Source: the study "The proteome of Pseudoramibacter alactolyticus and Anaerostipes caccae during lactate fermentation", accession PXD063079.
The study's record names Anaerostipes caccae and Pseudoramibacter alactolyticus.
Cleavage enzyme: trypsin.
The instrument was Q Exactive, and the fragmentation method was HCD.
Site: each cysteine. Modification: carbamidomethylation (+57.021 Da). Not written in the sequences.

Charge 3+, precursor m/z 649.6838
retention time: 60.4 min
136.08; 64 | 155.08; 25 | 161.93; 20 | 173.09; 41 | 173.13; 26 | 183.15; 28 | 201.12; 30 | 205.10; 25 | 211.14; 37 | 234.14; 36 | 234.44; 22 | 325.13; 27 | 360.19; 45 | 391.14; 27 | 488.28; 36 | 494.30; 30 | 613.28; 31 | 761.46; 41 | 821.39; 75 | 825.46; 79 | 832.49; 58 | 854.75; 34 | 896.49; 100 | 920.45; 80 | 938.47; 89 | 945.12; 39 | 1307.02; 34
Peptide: EASYKPYVIAAM(ox)IFLSK (90%)
Modified residues: oxidation on M12; Molecular formula: C92H143N19O25S; Precursor error: +3.7 ppm; Intensity explained: 67%; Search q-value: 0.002; Protein match: Carbamoyltransferase YgeW (ygeW, B0MJH4); Residues: 362-378; Neutral mass: 1946.030 Da
Peak labels:
136.08 → imm. Y
173.09 → a2
173.13 → int(LS-CO)
201.12 → int(LS)
234.14 → y2
360.19 → int(PYV)
494.30 → y4
761.46 → y7-CH4SO
821.39 → b7-H2O
825.46 → y7
832.49 → y8-CH4SO
896.49 → y8
920.45 → b8-H2O
938.47 → b8